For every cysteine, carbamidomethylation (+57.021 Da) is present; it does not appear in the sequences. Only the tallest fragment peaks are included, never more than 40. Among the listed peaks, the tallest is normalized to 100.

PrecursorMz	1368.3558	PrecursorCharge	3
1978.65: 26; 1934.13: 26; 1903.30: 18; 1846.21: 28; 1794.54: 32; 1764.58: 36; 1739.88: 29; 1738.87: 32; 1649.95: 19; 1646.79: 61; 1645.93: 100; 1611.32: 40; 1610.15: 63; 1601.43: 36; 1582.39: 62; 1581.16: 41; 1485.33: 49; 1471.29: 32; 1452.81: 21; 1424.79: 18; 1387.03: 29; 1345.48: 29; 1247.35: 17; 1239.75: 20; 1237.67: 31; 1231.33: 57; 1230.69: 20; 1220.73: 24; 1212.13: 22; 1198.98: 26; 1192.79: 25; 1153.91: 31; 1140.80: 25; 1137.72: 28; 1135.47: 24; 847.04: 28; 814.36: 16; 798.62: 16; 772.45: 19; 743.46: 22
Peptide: (ac)-AADISQWAGPLSLQEVDEPPQHALRVDYGGVTVDELGK
ID confidence: tentative
Measured neutral mass: 4102.046 Da
Annotated peaks: 1137.72 (y11), 1140.80 (y21 2+), 1581.16 (y29 2+), 1610.15 (y30 2+ +G), 1738.87 (y32 2+ +WA), 1846.21 (y34 2+ +SQ), 1231.33 (y34 3+), 814.36 (b7), 1239.75 (b12), 743.46 (y7-H2O), 1135.47 (b11-NH3), 1452.81 (a14)

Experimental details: Sample from Rattus norvegicus. The sample: strain: Brown Norway; material: retina. The digest was prepared with trypsin. Which instrument? LTQ Orbitrap Velos. Fragments were measured at unit resolution, so match them within 0.5 m/z.